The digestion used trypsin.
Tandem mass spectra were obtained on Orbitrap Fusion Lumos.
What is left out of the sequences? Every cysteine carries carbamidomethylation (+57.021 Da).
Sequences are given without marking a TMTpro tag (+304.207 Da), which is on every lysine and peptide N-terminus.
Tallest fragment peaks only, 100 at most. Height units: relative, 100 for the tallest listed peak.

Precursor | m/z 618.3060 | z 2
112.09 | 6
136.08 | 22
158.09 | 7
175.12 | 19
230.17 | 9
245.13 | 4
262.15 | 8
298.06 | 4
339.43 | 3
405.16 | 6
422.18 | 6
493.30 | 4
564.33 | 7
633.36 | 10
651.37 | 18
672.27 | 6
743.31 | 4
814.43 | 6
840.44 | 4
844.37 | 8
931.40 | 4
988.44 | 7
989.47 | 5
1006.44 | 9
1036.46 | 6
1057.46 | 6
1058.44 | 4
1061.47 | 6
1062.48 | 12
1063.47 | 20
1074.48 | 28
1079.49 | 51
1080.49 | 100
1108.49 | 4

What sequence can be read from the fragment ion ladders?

Since the precursor at m/z 618.3060 has charge 2+, its neutral mass is 1234.597 Da.

Take water plus a proton (19.018) as the start and read the y series from the C-terminus:
y1 175.12: +156.10 = R
y2 262.15: +87.03 = S
y3 422.18: +160.03 = C(+57.02)
y5 672.27: +250.09 = a mass that would fit S + Y
y6 743.31: +71.04 = A
y7 844.37: +101.06 = T
From the last y ion up to MH+: 391.23 = S with the terminal +304.21

Take a proton (1.007) as the start and read the b series from the N-terminus:
b2 493.30: +492.29 = a mass that would fit S + T, after taking off the terminal +304.21
b3 564.33: +71.03 = A
b4 651.37: +87.04 = S
b5 814.43: +163.06 = Y
The gap from the last b ion to the whole peptide (MH+, less water) is 403.16, which corresponds to a gap that this step does not resolve

matched_peptide = STASYCSR; calculated_mass = 1234.594 Da.

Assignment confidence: near certain
Fragment annotation: 175.12 = y1; 262.15 = y2; 422.18 = y3; 672.27 = y5; 743.31 = y6; 844.37 = y7; 493.30 = b2; 564.33 = b3; 651.37 = b4; 814.43 = b5; 158.09 = y1-NH3; 245.13 = y2-NH3; 405.16 = y3-NH3; 633.36 = b4-H2O; 112.09 = imm R-NH3; 136.08 = imm Y